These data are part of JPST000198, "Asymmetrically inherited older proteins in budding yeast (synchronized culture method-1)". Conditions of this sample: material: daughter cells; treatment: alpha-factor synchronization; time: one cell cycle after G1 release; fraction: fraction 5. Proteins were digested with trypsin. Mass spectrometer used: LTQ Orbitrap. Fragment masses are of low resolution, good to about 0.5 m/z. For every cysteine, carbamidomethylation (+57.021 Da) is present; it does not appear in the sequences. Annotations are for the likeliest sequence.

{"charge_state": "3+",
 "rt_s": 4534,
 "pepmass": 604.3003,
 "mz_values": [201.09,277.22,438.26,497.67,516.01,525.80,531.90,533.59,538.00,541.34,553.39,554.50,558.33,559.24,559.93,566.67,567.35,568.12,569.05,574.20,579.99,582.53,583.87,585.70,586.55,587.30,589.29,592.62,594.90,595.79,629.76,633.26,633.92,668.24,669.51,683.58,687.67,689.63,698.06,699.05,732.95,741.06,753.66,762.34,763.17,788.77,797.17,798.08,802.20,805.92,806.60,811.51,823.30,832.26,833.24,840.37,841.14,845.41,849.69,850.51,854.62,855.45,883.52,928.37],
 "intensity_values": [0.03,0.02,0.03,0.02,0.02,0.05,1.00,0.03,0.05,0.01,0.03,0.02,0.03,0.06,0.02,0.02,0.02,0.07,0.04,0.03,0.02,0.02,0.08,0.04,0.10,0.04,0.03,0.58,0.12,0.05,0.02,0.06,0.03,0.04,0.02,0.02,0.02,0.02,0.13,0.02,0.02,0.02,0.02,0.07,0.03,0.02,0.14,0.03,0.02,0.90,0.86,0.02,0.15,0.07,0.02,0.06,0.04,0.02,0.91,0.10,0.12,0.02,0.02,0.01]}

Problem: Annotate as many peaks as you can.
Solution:
438.26,y3+
553.39,y4+
668.24,y5+
583.87,y9++
698.06,y11++
762.34,y12++
805.92,y13++
849.69,y14++
201.09,b2+
797.17,y13-H2O++
554.50,y4+ isotope

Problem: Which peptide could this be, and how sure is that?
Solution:
1. ISSEEVTHFIDDYKK | confident

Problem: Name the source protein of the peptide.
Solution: Uncharacterized protein YBL059W (YBL059W, P34224), residues 50 to 64.